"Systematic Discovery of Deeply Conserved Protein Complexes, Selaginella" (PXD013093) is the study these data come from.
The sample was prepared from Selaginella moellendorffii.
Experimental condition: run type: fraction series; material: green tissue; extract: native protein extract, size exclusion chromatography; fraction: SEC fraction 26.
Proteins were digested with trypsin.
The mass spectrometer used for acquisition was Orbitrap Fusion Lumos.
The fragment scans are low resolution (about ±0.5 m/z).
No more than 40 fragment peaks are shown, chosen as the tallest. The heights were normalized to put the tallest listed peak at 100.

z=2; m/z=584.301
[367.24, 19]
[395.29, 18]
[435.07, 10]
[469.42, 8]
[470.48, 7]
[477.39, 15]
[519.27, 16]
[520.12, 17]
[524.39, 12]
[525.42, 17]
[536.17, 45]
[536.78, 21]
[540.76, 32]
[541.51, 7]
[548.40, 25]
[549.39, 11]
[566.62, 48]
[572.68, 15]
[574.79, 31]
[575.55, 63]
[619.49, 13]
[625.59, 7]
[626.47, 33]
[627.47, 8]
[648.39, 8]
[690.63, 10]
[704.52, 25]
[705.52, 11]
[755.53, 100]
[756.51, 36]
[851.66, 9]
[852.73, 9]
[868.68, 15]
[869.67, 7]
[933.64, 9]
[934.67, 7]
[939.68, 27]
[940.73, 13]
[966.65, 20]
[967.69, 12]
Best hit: EVAIETGSFSK
How sure: almost certain, 99%
Modified residues: none
Explained intensity: 47%
Cleavages seen: 6 of 10
Order not shown by the fragments: G7-K11
Peak annotations:
y7 755.53
precursor-H2O^2+ 575.55
y7 M+1 756.51
y6 626.47
y9 939.68
b4-H2O 395.29
y5 525.42
y10^2+ 520.12
y8 868.68
y9 M+1 940.73
b5-H2O 524.39
y8^2+ 435.07
y6 M+1 627.47
y8 M+1 869.67
b6-H2O 625.59